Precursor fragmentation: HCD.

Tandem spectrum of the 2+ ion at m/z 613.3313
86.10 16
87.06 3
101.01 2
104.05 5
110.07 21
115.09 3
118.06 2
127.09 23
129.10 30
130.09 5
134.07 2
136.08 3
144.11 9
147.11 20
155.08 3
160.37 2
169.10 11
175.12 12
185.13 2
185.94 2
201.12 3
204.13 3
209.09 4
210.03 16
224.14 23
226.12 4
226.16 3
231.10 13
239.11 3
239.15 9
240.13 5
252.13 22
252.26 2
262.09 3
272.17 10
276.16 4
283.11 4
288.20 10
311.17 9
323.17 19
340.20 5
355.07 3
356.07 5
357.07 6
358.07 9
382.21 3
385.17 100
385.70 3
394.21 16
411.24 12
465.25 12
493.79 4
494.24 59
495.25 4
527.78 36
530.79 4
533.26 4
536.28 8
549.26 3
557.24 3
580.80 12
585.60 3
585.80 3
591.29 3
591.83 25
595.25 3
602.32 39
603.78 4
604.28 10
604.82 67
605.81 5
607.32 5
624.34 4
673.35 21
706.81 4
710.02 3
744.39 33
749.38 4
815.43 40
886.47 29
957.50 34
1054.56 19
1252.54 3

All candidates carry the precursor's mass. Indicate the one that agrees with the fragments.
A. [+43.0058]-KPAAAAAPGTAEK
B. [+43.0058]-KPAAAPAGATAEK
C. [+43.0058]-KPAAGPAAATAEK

The answer is A. Counting the matched b and y ions gives 13 for A, 10 for B and 9 for C.

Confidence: 98%
Interpreted peaks: 147.11 = y1, 276.16 = y2, 602.32 = y6, 673.35 = y7, 744.39 = y8, 815.43 = y9, 886.47 = y10, 957.50 = y11, 1054.56 = y12, 527.78 = y12++, 340.20 = b3, 411.24 = b4, 624.34 = b7, 129.10 = y1-H2O, 130.09 = y1-NH3, 252.13 = b2-NH3, 323.17 = b3-NH3, 394.21 = b4-NH3, 465.25 = b5-NH3, 536.28 = b6-NH3, 607.32 = b7-NH3, 144.11 = a1, 604.82 = parent-NH3++, 127.09 = internal PG-CO, 155.08 = internal PG, 169.10 = internal PA, 226.12 = internal APG, 240.13 = internal PAA, 311.17 = internal PAAA, 382.21 = internal PAAAA